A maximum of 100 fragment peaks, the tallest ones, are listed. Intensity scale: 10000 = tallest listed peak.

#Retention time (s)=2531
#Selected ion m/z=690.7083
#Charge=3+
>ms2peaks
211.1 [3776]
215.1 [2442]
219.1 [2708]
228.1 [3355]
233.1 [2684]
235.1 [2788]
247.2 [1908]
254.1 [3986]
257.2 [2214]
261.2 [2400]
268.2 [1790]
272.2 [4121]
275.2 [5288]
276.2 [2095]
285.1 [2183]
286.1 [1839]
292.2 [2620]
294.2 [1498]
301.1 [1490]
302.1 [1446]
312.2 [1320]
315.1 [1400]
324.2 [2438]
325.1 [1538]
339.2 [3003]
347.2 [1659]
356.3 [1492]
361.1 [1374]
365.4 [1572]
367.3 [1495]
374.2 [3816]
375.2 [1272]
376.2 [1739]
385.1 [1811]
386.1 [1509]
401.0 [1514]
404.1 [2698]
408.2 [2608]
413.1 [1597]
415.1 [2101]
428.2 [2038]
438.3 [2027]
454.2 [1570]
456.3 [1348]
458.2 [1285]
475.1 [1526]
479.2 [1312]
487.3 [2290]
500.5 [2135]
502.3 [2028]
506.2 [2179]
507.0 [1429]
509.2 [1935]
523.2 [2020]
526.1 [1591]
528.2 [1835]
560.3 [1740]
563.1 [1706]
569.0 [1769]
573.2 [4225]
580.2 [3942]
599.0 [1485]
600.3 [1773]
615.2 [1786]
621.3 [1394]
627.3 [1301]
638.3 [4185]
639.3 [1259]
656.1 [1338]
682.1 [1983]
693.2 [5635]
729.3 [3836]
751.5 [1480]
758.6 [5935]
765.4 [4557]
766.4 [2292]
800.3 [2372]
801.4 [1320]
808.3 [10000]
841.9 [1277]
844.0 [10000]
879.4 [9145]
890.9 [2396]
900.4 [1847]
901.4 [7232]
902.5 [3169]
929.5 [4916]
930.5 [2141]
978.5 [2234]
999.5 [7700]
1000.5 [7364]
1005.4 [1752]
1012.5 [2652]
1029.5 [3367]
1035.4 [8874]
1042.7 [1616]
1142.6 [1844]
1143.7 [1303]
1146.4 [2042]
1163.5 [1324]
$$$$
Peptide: GLTLAVMTFHPHPSHVLGR
Certainty: 99%
Error: +1.8 ppm | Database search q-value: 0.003 | Residues whose order the peaks leave open: G1-T3, T8-F9, P11-H12, P13-R19
Explained peaks: 808.3 -> y14^2, 999.5 -> y9, 758.6 -> y13^2, 693.2 -> y12^2, 765.4 -> y7, 272.2 -> b3, 254.1 -> b3-H2O, 215.1 -> y2-NH3, 766.4 -> y7 isotope, 500.5 -> y9^2, 385.1 -> b4, 569.0 -> y10^2, 456.3 -> b5

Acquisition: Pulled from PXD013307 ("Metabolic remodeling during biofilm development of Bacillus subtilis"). Sample species: Bacillus subtilis subsp. subtilis NCIB 3610 = ATCC 6051 = DSM 10. Sample details: strain: NCIB 3610; material: pellicle biofilm cells; time: 32 h. Proteolytic enzyme: trypsin. Fragmented by HCD. Fragment tolerance: 0.5 m/z.